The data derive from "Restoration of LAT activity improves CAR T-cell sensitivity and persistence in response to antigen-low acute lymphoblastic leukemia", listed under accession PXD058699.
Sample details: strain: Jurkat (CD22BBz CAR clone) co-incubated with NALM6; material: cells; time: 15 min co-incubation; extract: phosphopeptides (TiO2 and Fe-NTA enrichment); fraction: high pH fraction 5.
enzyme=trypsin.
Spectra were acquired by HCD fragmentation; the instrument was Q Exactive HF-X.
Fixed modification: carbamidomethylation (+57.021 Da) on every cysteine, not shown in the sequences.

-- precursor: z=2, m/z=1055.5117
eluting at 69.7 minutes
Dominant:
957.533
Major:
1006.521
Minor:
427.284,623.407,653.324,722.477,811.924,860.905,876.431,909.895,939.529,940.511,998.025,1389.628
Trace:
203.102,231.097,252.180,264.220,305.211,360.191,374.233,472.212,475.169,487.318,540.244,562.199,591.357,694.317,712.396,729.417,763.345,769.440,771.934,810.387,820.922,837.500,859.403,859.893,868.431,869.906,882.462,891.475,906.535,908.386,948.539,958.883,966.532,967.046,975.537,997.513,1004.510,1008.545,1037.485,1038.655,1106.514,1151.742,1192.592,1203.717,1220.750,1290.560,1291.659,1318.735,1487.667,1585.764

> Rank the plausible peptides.
TEEDSK[+4.0251]S[+79.9663]IK[+4.0251]S[+79.9663]DVPVYLK[+4.0251] - high, 99%

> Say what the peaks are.
203.102 (a2+), 231.097 (b2+), 264.220 (y2+), 360.191 (internal PVY), 427.284 (y3+), 475.169 (b4+), 562.199 (b5+), 623.407 (y5+), 694.317 (b6+), 722.477 (y6+), 763.345 (b7-H3PO4+), 769.440 (y13-H3PO4++), 837.500 (y7+), 876.431 (b8-H3PO4+), 891.475 (y15-H3PO4++), 906.535 (y8-H3PO4+), 1004.510 (y8+), 1006.521 (p-H3PO4++), 1008.545 (b9-H3PO4+), 1038.655 (y9-H3PO4+), 1106.514 (b9+), 1151.742 (y10-H3PO4+), 1290.560 (b11-H3PO4+), 1318.735 (y11-H3PO4+), 1389.628 (b12-H3PO4+), 1585.764 (b14-H3PO4+)

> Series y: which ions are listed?
y2, y3, y5, y6, y7 and y8.

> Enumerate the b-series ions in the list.
b2, b4, b5, b6 and b9.

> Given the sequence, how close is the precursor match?
Theoretical m/z = 1055.5109, thus error = +0.7 ppm.

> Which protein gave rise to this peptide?
Centrosomal protein of 170 kDa (CEP170, Q5SW79), residues 350 to 366.